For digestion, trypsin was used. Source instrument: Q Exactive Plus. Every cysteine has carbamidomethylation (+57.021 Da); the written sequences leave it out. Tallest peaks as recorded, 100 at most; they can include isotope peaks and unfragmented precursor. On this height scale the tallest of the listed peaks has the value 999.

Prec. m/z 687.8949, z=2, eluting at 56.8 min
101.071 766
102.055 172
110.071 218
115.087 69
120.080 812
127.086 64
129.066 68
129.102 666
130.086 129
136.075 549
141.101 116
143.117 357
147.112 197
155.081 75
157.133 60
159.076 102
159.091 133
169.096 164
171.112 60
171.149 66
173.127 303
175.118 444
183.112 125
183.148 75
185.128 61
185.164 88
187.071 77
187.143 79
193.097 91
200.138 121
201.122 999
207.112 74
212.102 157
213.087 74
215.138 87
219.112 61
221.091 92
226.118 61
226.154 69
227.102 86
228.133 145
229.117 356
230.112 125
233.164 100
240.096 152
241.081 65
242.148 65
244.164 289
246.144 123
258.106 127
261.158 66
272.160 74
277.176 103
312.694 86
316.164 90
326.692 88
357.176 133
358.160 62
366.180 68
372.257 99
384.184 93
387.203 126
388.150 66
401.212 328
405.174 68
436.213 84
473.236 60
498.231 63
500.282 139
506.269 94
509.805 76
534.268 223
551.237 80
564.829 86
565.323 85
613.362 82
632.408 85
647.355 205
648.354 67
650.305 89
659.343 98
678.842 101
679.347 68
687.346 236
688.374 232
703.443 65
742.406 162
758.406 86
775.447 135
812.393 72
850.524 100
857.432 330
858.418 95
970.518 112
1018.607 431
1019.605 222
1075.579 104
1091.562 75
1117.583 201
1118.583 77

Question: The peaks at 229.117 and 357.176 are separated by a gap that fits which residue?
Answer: Delta = 128.059; match: glutamine (Q) (residue mass 128.059).

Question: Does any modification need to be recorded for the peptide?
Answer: No, none to report.

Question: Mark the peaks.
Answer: 147.112 is y1, 244.164 is y2, 372.257 is y3, 632.408 is y5, 703.443 is y6, 850.524 is y7, 1018.607 is y9, 509.805 is y9(2+), 229.117 is b2, 357.176 is b3, 129.102 is y1-H2O, 130.086 is y1-NH3, 226.154 is y2-H2O, 565.323 is y10-NH3(2+), 436.213 is b4-H2O, 201.122 is a2, 316.164 is int. PAF, 366.180 is int. FAF, 387.203 is int. PAFA, 534.268 is int. PAFAF, 647.355 is int. PAFAFL, 101.071 is imm. Q, 120.080 is imm. F, 648.354 is int. PAFAFL isotope, 1019.605 is y9 isotope

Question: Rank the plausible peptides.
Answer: DLQPAFAFLKPK [99%]

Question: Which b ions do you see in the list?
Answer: b2 and b3.

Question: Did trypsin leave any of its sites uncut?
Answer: Zero missed sites.

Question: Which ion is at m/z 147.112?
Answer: The m/z 147.112 peak is y1, meaning the last residue (K), charge 1+.